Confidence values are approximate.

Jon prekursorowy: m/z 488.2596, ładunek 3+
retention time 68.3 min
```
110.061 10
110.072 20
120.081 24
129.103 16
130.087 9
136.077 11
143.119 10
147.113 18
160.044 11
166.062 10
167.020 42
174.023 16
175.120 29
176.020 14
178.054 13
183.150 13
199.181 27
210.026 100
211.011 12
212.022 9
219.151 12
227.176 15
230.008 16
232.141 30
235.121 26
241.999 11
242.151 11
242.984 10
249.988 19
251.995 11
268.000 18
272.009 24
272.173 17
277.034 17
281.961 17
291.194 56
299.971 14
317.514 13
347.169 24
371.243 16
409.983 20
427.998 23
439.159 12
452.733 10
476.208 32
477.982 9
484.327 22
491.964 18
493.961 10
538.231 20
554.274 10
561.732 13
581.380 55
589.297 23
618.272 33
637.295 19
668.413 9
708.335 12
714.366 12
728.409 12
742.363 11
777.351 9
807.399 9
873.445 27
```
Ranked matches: {"N(deam)GHEVVASSPLVPR": "98%"}
Calculated monoisotopic mass: 1461.7576 Da
Mass error: -0.4 ppm
Interpreted peaks: 110.072 [immonium H]; 175.120 [y1]; 272.173 [y2]; 291.194 [y5++]; 371.243 [y3]; 439.159 [b4]; 484.327 [y4]; 538.231 [b5]; 581.380 [y5]; 637.295 [b6]; 668.413 [y6]; 708.335 [b7]; 777.351 [b8-H2O]

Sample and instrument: Protease: trypsin. The spectra were recorded on Q Exactive.